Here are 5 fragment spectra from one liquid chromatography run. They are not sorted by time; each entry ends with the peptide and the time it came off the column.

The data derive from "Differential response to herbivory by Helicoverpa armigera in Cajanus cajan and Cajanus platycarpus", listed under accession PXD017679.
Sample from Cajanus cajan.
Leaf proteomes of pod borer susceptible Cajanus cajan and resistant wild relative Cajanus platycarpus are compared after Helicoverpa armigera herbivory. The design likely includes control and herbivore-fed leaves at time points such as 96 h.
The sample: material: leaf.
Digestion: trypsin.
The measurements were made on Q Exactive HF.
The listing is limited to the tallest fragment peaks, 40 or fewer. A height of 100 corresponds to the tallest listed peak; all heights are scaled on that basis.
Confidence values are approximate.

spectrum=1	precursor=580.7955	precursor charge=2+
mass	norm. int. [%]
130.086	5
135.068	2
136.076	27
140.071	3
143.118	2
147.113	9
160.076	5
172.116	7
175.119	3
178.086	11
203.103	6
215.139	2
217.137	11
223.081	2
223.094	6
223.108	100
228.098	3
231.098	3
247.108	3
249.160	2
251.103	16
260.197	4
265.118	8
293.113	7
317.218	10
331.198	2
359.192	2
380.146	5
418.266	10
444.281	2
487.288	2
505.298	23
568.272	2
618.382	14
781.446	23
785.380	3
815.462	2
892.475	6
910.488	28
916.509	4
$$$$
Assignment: SYEYLSTGLK
Conf.: 0.99
Explained peaks: y_1-NH3 = 130.086, imm(Y) = 136.076, y_1 = 147.113, a_2 = 223.108, b_2 = 251.103, y_2 = 260.197, YE-CO internal = 265.118, YE internal = 293.113, y_3 = 317.218, LSTG internal = 359.192, b_3 = 380.146, y_4 = 418.266, y_5-H2O = 487.288, y_5 = 505.298, y_6 = 618.382, y_7 = 781.446, y_8-H2O = 892.475, y_8 = 910.488
Elution time: 59.4 minutes

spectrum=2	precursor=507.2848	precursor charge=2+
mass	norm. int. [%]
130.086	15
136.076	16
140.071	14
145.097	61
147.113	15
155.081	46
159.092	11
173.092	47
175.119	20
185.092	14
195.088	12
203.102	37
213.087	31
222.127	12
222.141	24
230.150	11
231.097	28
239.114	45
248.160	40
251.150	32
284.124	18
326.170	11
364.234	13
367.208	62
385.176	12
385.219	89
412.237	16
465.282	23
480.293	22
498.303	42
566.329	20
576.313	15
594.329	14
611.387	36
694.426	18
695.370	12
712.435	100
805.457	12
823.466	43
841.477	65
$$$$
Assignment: ATETLIHTK
Conf.: 0.99
Explained peaks: y_1-NH3 = 130.086, a_2 = 145.097, y_1 = 147.113, b_2-H2O = 155.081, b_2 = 173.092, TE-CO internal = 203.102, TE-H2O internal = 213.087, y_2-H2O = 230.150, TE internal = 231.097, HT internal = 239.114, y_2 = 248.160, IH internal = 251.150, b_3-H2O = 284.124, LIH internal = 364.234, y_3-H2O = 367.208, b_4-H2O = 385.176, y_3 = 385.219, y_7-H2O^2 = 412.237, TLIH internal = 465.282, y_4-H2O = 480.293, y_4 = 498.303, y_5 = 611.387, y_6-H2O = 694.426, y_6 = 712.435, y_7-H2O = 823.466, y_7 = 841.477
Elution time: 30.2 minutes

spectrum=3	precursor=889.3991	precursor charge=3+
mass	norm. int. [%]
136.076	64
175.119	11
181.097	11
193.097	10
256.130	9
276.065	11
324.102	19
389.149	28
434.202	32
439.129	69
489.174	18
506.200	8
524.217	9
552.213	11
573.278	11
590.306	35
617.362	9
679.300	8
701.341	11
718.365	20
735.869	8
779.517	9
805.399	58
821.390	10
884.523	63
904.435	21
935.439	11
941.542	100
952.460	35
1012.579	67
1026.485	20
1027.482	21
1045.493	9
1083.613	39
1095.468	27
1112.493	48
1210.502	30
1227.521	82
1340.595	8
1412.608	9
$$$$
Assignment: YC(+57.02)DLLGVGYGNNLDC(+57.02)FSQRPFGN
Conf.: 0.99
Explained peaks: imm(Y) = 136.076, C(+57.02)D internal = 276.065, b_2 = 324.102, C(+57.02)DL internal = 389.149, y_4 = 434.202, b_3 = 439.129, a_4 = 524.217, b_4 = 552.213, y_5-NH3 = 573.278, y_5 = 590.306, y_6-NH3 = 701.341, y_6 = 718.365, y_7 = 805.399, b_7 = 821.390, y_8-NH3 = 935.439, y_8 = 952.460, y_9-NH3 = 1095.468, y_9 = 1112.493, y_10-NH3 = 1210.502, y_10 = 1227.521, y_11 = 1340.595
Elution time: 97.2 minutes

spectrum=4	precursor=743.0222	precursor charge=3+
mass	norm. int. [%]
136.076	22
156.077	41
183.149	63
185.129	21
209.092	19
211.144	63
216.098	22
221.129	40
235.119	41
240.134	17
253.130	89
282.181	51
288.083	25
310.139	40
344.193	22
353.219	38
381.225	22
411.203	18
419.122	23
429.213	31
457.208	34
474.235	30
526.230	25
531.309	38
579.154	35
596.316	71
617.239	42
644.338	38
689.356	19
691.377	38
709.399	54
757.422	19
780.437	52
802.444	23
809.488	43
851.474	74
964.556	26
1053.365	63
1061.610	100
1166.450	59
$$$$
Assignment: EPTFC(+57.02)MGDDIPLAALSQKPH
Conf.: 0.99
Explained peaks: y_1 = 156.077, IP-CO internal = 183.149, LA internal = 185.129, b_2-H2O = 209.092, IP internal = 211.144, SQ internal = 216.098, y_2-H2O = 235.119, y_2 = 253.130, PLA internal = 282.181, GDD internal = 288.083, b_3-H2O = 310.139, SQK internal = 344.193, PLAA internal = 353.219, y_3 = 381.225, MGDD internal = 419.122, b_4-H2O = 457.208, y_10^2 = 531.309, y_5 = 596.316, b_5-H2O = 617.239, y_6 = 709.399, y_7 = 780.437, y_8 = 851.474, y_9 = 964.556, b_9 = 1053.365, y_10 = 1061.610, b_10 = 1166.450
Elution time: 90.8 minutes

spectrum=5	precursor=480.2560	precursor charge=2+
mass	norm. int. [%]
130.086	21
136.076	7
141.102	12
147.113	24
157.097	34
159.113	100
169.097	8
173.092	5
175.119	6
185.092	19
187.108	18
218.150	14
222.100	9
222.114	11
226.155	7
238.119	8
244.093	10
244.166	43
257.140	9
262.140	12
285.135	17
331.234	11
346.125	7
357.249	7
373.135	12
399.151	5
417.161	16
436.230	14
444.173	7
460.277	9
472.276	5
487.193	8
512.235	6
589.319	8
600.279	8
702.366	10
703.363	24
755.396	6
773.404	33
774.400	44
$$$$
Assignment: SVATEDLPK
Conf.: 0.99
Explained peaks: y_1-NH3 = 130.086, y_1 = 147.113, a_2 = 159.113, b_2-H2O = 169.097, AT internal = 173.092, b_2 = 187.108, y_2-H2O = 226.155, y_2 = 244.166, TED internal = 346.125, y_3 = 357.249, ATED internal = 417.161, y_4 = 472.276, y_6 = 702.366, y_7-H2O = 755.396, y_7 = 773.404
Elution time: 39.1 minutes